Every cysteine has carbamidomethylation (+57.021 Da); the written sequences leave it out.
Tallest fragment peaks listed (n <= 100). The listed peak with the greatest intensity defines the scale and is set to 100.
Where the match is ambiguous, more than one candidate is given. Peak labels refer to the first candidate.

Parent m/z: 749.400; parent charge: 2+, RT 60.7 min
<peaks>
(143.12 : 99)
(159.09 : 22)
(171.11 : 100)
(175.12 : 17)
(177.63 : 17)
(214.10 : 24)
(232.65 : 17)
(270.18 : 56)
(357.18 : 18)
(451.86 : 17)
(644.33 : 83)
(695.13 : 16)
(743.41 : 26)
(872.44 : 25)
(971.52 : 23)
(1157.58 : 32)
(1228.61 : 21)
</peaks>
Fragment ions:
175.12: y1 +R
644.33: y6
743.41: y7 +V
971.52: y9 +VE
1157.58: y11 +GE
1228.61: y12 +A
171.11: b2 +AV
270.18: b3 +V
143.12: a2
357.18: int(VAGE)
Putative peptide: AVVAGEVEVPVGSER [99%]
Modifications: none; Formula: C64H108N18O23; Backbone bonds with an ion: 7 of 14; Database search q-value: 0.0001; Neutral mass: 1496.785 Da; Residues the ladder does not order: A1-V2, G5-E6, V7-E8, P10-E14

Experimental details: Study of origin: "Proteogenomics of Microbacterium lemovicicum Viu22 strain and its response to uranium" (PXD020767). Organism of origin: Microbacterium sp. LEw-1055. Recorded for this sample: strain: Viu22. Proteolysis: trypsin. Measurements were performed with Q Exactive HF as the instrument.